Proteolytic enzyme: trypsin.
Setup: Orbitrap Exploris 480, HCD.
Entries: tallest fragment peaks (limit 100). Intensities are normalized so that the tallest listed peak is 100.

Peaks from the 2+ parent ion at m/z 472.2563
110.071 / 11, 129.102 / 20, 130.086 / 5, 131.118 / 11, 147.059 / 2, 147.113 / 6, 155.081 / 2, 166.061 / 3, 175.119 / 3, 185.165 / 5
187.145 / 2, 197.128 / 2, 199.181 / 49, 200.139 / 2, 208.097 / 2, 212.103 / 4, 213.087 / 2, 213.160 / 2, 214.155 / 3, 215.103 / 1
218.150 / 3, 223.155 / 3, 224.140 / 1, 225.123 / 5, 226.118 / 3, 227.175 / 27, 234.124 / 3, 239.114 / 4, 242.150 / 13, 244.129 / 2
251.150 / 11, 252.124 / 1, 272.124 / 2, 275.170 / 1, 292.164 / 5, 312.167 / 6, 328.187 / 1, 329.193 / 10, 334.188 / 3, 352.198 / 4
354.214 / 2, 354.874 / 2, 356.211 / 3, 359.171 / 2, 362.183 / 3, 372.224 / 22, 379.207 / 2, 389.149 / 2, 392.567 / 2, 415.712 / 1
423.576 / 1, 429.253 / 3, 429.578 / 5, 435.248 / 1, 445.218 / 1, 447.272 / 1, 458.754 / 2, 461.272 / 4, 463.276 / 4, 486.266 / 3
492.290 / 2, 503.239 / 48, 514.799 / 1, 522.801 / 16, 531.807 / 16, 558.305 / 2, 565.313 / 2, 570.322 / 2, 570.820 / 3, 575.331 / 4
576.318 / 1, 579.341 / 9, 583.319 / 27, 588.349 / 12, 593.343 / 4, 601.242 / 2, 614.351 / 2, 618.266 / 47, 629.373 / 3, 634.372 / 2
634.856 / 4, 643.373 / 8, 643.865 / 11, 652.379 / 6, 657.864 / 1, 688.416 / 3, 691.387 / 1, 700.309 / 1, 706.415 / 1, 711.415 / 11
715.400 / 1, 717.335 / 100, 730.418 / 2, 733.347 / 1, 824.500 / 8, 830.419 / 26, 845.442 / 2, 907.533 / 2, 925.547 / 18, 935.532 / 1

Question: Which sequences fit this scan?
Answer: LLMEAGGPR 98%

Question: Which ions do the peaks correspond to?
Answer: 717.335 (y7+); 199.181 (a2+); 227.175 (b2+); 830.419 (y8+); 329.193 (y3+); 312.167 (y3-NH3+); 212.103 (internal GGP); 175.119 (y1+); 359.171 (y7++); 389.149 (internal MEAG); 415.712 (y8++); 700.309 (y7-NH3+)
Another precursor seems to contribute: LQLHTIKPNPGAK (3+), giving 147.113 (y1+); 218.150 (y2+); 242.150 (b2+); 275.170 (y3+); 372.224 (y4+); 486.266 (y5+); 492.290 (b4+); 583.319 (y6+); 593.343 (b5+); 711.415 (y7+); 824.500 (y8+); 925.547 (y9+)